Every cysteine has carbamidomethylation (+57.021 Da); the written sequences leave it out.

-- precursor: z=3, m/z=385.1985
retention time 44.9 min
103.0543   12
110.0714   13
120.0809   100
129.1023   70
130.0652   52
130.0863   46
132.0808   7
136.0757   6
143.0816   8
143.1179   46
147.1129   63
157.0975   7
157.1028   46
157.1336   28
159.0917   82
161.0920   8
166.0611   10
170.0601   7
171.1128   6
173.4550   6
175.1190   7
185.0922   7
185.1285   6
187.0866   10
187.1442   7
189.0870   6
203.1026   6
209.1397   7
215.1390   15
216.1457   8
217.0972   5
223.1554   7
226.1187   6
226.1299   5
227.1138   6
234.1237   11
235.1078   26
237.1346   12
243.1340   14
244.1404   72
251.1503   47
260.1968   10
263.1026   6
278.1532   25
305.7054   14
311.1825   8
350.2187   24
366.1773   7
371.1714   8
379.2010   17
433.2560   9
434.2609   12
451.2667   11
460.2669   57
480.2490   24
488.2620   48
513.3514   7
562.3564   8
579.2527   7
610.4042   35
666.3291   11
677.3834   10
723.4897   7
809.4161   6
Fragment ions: 120.0809 -> imm F | 129.1023 -> y1-H2O | 130.0863 -> y1-NH3 | 147.1129 -> y1 | 159.0917 -> imm W | 216.1457 -> a2 | 226.1299 -> b2-H2O | 227.1138 -> b2-NH3 | 244.1404 -> b2 | 278.1532 -> y2 | 379.2010 -> y3 | 460.2669 -> a4 | 480.2490 -> y4 | 488.2620 -> b4 | 666.3291 -> y5
Call: RSPFWTTMK [confident, 99%]
Chemical formula: C53H80N14O13S
Explained intensity: 49%
Cleavages seen: 6 of 8
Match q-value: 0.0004
From protein: Aldehyde oxidoreductase (SMUL_2101, A0AA86AMD8)
Position in protein: 459-467
Organism: Sulfurospirillum multivorans
Order taken from the database: R1-S2, P3-F4
Likely also present: LHVTFDFDKSTVK (4+, m/z 384.96): 251.1503 -> b2 | 350.2187 -> b3 | 434.2609 -> y4 | 451.2667 -> b4 | 562.3564 -> y5 | 677.3834 -> y6

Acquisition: The study covers Sulfurospirillum multivorans and Sulfurospirillum cavolei NBRC 109482. Recorded for this sample: material: cells; extract: crude extract, short SDS gel cleanup. For digestion, trypsin was used. Mass spectrometer: Orbitrap Fusion. Fragmentation method: HCD.